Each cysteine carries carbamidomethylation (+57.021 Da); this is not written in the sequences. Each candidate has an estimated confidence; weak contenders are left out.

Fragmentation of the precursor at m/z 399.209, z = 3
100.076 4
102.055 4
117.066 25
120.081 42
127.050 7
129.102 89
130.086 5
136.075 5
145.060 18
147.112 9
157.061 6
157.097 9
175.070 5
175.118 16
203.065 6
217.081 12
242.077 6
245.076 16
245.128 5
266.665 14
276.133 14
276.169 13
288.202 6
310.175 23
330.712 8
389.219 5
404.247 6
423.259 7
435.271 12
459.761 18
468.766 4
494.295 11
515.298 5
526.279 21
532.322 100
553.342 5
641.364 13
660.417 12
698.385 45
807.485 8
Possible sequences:
1. GSDEFKPFIR 0.99
Chemical formula: C55H82N14O16
Share of listed intensity explained: 61%
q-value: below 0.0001
Protein: Protein RER1 (AXG93_1629s1000, A0A176WFQ7)
Protein positions: 99-108
Species: Marchantia polymorpha
Stretches of unproven order: G1-S2
Fragment matches: 102.06 E immonium; 117.07 a2+; 120.08 F immonium; 127.05 b2-H2O+; 145.06 b2+; 175.07 internal SD-CO; 175.12 y1+; 203.07 internal SD; 217.08 internal DE-CO; 242.08 b3-H2O+; 245.08 internal DE; 245.13 internal PF; 266.67 y4++; 276.17 internal FK; 288.20 y2+; 330.71 y5++; 404.25 y6++; 435.27 y3+; 459.76 y7-H2O++; 468.77 y7++; 515.30 y4-NH3+; 526.28 y8++; 532.32 y4+; 660.42 y5+; 807.49 y6+

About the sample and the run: Derived from Marchantia polymorpha. The sample: run type: fraction series; material: thallus with rhizoids; pooled conditions: Tak-1, Tak-2, Mpfer-1, Mpmri-1; extract: strong cation exchange fractionation; fraction: SCX fraction 8. Protein cleavage by trypsin. The peptide ions were fragmented by HCD; the mass spectrometer was Q Exactive Plus.